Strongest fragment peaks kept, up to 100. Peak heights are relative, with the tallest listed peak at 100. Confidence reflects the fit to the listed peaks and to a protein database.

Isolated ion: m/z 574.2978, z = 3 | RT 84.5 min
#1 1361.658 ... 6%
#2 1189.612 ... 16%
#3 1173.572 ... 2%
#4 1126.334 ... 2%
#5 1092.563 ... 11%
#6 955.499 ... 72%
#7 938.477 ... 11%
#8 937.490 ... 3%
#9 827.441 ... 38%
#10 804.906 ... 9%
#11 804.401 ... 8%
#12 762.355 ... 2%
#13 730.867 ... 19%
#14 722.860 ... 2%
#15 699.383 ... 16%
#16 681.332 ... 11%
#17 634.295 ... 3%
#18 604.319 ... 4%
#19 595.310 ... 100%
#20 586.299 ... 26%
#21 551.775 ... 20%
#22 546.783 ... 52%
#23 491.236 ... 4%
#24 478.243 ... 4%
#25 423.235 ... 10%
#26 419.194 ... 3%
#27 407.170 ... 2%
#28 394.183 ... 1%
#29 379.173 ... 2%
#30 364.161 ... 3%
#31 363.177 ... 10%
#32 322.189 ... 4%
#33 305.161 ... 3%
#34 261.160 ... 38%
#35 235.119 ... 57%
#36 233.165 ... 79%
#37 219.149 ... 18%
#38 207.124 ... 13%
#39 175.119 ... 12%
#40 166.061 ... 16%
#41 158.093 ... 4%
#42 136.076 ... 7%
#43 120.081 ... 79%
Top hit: IFVGDPHQQIYTFR
Reliability: 99%
Theoretical neutral mass: 1719.8733 Da; Precursor mass error: -1.0 ppm; Matched intensity: 91%; Protein match: F-box DNA helicase 1 (FBH1, Q8NFZ0); Observed mass: 1719.872 Da; Residues whose order the peaks leave open: G4-D5
Peak identities:
- immonium F, 120.081
- immonium Y, 136.076
- y(1)-NH3, 158.093
- y(1), 175.119
- int PH-CO, 207.124
- a(2), 233.165
- int PH, 235.119
- b(2), 261.160
- y(2)-NH3, 305.161
- y(2), 322.189
- int PHQ, 363.177
- int HQQ, 394.183
- int GDPH, 407.170
- int FVGD, 419.194
- y(3), 423.235
- int PHQQ, 491.236
- y(8)++, 546.783
- y(4), 586.299
- y(9)++, 595.310
- int PHQQI, 604.319
- y(11)++, 681.332
- y(5), 699.383
- y(12)++, 730.867
- y(13)++, 804.401
- y(13)++ iso1, 804.906
- y(6), 827.441
- y(7)-H2O, 937.490
- y(7)-NH3, 938.477
- y(7), 955.499
- y(8), 1092.563
- y(9), 1189.612
- y(11), 1361.658

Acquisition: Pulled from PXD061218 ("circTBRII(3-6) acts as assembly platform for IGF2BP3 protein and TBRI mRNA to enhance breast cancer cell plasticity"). The origin of the sample is Homo sapiens. Experimental condition: strain: MDA-MB-231; material: cell lysate; extract: RNA pull-down with biotinylated antisense probe, on-bead tryptic digest. The peptides come from proteins digested with trypsin. The measurements used Orbitrap Exploris 480 as the mass spectrometer and HCD for fragmentation.